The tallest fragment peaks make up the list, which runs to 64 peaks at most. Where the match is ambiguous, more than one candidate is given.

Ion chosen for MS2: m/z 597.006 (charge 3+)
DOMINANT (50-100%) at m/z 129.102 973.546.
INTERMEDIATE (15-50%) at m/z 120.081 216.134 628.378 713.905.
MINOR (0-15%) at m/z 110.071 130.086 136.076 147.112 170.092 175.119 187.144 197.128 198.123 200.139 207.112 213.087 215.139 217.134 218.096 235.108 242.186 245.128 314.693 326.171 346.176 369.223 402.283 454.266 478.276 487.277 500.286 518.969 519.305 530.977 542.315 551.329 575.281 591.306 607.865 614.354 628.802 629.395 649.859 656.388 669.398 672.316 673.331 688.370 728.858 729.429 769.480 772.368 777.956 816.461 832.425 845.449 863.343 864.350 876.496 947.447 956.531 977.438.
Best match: FSKPDLKPFTPEVRK
Probability: 99%
Modified residues: none
Share of listed intensity explained: 72%
Bonds covered: 10 of 14
Protein: Microtubule-associated protein 1A (Map1a, Q9QYR6)
Neutral mass: 1787.996 Da
Identified fragments: 120.081 = F immonium, 129.102 = y1-H2O, 130.086 = y1-NH3, 147.112 = y1, 198.123 = internal SK-H2O, 207.112 = a2, 213.087 = internal PD, 216.134 = internal SK, 217.134 = internal PF-CO, 235.108 = b2, 242.186 = internal LK, 245.128 = internal PF, 314.693 = y5++, 326.171 = internal PDL, 346.176 = b3-NH3, 402.283 = y3, 454.266 = internal KPDL, 478.276 = y8-H2O++, 487.277 = y8++, 518.969 = y13+++, 519.305 = y13+++ isotope, 542.315 = y9-H2O++, 551.329 = y9++, 575.281 = b5, 607.865 = y10++, 628.378 = y5, 688.370 = b6, 713.905 = y12++, 729.429 = y6, 777.956 = y13++, 816.461 = b7, 876.496 = y7, 956.531 = y8-NH3, 973.546 = y8

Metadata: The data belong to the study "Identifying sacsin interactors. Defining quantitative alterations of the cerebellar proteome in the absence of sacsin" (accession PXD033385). Species in the dataset: Homo sapiens and Mus musculus. Recorded for this sample: strain: C57BL/6; material: cerebellum; genotype: Sacs knockout; extract: whole tissue lysate (8 M urea); method: Orbitrap Exploris 480. Protein cleavage by trypsin. How were the ions fragmented? By HCD.